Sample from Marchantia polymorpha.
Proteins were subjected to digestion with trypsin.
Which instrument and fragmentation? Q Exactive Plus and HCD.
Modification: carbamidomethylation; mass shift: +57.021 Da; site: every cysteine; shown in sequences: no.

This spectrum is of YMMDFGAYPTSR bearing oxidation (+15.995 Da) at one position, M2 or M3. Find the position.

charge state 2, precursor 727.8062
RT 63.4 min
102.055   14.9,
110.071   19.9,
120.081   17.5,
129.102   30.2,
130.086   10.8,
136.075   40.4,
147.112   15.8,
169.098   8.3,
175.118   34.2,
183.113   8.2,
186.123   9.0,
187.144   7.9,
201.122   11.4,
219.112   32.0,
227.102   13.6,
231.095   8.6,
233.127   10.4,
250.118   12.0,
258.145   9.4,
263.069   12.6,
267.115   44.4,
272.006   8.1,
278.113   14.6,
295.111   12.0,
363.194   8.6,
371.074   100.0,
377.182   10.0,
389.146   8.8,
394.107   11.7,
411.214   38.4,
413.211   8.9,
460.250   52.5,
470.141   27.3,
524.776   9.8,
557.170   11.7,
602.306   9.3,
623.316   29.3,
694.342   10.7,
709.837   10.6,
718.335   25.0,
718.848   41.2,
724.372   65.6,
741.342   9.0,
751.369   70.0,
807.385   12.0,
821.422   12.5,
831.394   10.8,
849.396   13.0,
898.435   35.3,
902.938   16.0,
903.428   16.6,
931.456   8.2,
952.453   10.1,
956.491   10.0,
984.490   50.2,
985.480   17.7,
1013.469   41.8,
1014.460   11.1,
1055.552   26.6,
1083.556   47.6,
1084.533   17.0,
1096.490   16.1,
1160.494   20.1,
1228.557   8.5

When tested against b2 at 295.111 and y10 at 1160.494, the placement at M3 holds and the placement at M2 does not. The modified residue is M3: YMM(+15.99)DFGAYPTSR.

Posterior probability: 0.99
Annotation: y1 175.118, y3 363.194, y4 460.250, y5 623.316, y6 694.342, y7 751.369, y8 898.435, y9 1013.469, y10 1160.494, b2 295.111, b4 557.170, a2 267.115, internal MM(+15.99)D 394.107, immonium F 120.081, immonium Y 136.075